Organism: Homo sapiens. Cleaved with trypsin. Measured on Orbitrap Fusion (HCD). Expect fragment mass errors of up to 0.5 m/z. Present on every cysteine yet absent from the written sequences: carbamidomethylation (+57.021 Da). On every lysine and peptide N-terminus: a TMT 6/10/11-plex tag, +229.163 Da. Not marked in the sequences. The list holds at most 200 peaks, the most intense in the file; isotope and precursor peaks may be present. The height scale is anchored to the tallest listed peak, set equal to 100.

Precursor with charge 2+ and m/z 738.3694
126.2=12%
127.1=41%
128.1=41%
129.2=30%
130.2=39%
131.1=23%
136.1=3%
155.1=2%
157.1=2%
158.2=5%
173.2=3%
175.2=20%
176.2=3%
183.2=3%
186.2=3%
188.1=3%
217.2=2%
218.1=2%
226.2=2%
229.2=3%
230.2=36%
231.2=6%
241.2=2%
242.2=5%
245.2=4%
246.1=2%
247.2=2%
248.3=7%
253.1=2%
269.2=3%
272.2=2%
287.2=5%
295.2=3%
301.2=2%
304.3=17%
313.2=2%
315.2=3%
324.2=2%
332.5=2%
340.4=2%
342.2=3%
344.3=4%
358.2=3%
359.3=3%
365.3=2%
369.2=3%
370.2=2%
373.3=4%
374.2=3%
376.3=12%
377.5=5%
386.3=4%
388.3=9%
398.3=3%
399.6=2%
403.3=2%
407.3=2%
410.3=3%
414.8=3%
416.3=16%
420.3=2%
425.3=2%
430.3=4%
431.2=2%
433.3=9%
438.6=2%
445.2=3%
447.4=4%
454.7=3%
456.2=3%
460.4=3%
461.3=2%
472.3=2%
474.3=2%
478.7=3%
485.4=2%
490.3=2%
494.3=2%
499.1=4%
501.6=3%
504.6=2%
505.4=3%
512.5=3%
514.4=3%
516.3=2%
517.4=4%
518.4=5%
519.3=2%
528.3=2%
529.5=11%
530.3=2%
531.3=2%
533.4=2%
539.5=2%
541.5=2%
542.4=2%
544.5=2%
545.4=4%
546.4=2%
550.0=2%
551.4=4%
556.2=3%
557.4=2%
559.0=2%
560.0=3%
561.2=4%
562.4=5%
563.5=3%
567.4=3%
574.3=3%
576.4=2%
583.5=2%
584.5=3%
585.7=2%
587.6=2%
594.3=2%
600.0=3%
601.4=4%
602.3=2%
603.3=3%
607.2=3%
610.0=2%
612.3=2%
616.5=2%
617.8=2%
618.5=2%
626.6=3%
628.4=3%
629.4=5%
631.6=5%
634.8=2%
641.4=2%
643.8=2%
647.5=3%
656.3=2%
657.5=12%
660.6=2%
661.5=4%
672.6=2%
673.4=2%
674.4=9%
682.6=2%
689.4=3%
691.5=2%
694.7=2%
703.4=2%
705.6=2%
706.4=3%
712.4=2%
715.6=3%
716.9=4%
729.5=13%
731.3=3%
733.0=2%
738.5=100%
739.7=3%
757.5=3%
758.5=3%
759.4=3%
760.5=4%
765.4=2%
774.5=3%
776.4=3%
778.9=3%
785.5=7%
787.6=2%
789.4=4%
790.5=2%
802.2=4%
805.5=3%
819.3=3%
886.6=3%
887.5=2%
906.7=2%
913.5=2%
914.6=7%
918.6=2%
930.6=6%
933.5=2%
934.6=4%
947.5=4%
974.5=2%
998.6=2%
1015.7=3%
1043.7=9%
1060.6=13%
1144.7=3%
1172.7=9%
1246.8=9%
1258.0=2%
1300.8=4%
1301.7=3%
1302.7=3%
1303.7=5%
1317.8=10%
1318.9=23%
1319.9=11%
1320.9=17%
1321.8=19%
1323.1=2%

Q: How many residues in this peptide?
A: 9 residues.

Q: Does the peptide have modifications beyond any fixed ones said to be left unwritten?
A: No modification to report.

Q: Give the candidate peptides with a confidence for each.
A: WLQQEEEER
Match confidence: 99%

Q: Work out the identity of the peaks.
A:
y1-NH3+ 158.2
y1+ 175.2
y2-NH3+ 287.2
y2+ 304.3
a1+ 388.3
b1+ 416.3
y3+ 433.3
b2+ 529.5
b2+ 13C 530.3
y4+ 562.4
y4+ 13C 563.5
a3+ 629.4
b3+ 657.5
y5-NH3+ 674.4
p-H2O++ 729.5
b4+ 785.5
b5+ 914.6
y7+ 947.5
b6+ 1043.7
y8+ 1060.6
b7+ 1172.7

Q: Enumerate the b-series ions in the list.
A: b1, b2, b3, b4, b5, b6 and b7.

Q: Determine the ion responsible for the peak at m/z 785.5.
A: The signal at m/z 785.5 corresponds to b4+, namely the first 4 residues (WLQQ), charge 1+.

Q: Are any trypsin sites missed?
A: No missed cleavages.